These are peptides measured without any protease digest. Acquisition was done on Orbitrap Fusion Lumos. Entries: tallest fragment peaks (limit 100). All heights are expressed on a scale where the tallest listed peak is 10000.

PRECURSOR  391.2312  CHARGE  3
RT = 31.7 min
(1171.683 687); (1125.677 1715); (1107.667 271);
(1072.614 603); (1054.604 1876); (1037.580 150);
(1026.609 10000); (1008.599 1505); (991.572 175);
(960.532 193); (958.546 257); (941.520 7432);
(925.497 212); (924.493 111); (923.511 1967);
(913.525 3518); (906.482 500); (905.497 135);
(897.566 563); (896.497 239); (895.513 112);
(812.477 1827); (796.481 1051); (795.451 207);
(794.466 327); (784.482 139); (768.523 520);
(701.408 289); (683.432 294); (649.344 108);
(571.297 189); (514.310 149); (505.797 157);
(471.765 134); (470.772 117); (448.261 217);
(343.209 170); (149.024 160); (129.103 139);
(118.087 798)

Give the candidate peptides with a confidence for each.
{"EERRIKEIV": "99%"}

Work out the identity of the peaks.
m/z 118.087: y1
m/z 571.297: b4
m/z 784.482: a6
m/z 794.466: b6-H2O
m/z 795.451: b6-NH3
m/z 812.477: b6
m/z 913.525: a7
m/z 923.511: b7-H2O
m/z 924.493: b7-NH3
m/z 941.520: b7
m/z 1026.609: a8
m/z 1037.580: b8-NH3
m/z 1054.604: b8
m/z 1171.683: prec

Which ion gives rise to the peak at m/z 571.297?
The signal at m/z 571.297 is annotated b4: the first 4 residues (EERR), charge 1+.

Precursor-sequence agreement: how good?
The m/z should be 391.2313 in theory, so the error is -0.3 ppm.

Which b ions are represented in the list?
b4, b6, b7 and b8.

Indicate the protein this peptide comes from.
Putative heat shock protein HSP 90-alpha A5 (HSP90AA5P, Q58FG0), residues 29 to 37; it is shared, with other genes numbering 1.